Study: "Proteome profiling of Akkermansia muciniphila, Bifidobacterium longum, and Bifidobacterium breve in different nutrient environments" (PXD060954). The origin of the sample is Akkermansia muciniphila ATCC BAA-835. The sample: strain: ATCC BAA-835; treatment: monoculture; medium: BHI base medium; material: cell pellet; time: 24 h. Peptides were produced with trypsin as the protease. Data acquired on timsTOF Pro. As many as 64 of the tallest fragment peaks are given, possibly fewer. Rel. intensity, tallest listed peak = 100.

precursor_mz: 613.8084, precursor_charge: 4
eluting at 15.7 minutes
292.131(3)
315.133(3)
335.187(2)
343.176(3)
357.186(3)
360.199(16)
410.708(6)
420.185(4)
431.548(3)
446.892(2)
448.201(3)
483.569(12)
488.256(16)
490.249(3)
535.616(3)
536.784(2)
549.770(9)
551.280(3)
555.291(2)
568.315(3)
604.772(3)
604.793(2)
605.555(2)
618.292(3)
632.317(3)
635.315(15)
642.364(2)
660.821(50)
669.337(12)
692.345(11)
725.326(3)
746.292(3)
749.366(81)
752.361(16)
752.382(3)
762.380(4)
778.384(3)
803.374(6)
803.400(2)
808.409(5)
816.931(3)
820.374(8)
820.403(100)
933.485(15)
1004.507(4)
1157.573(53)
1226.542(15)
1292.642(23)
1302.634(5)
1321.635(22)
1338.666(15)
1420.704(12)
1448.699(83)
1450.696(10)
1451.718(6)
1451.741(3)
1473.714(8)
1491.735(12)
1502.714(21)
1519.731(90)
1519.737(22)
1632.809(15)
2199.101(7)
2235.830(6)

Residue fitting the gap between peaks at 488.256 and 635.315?
The spacing of 147.059 matches phenylalanine (F), whose residue mass is 147.068.

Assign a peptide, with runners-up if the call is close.
1. KIDREEESLGYQAIAGGFQGQR (prob. 0.99)

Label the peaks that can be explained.
292.131 = internal-YQ, 343.176 = y(3)-NH3, 360.199 = y(3), 410.708 = y(8)++, 420.185 = internal-GYQA, 483.569 = b(12)+++, 488.256 = y(4), 618.292 = y(5)-NH3, 635.315 = y(5), 642.364 = b(5), 660.821 = b(11)++, 692.345 = y(6), 749.366 = y(7), 803.374 = y(8)-NH3, 808.409 = b(14)-NH3++, 820.403 = y(8), 933.485 = y(9), 1157.573 = b(10), 1302.634 = b(11)-H2O, 1420.704 = a(12), 1448.699 = b(12), 1491.735 = a(13), 1502.714 = b(13)-NH3, 1519.737 = b(13), 1632.809 = b(14)

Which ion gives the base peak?
The ion y(8) gives the peak at m/z 820.403; it corresponds to the last 8 residues (AGGFQGQR), charge 1+.

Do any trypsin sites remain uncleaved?
Missed cleavage count: 2; located after K1 and R4.

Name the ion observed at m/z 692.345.
m/z 692.345 is y(6): the last 6 residues (GFQGQR), charge 1+.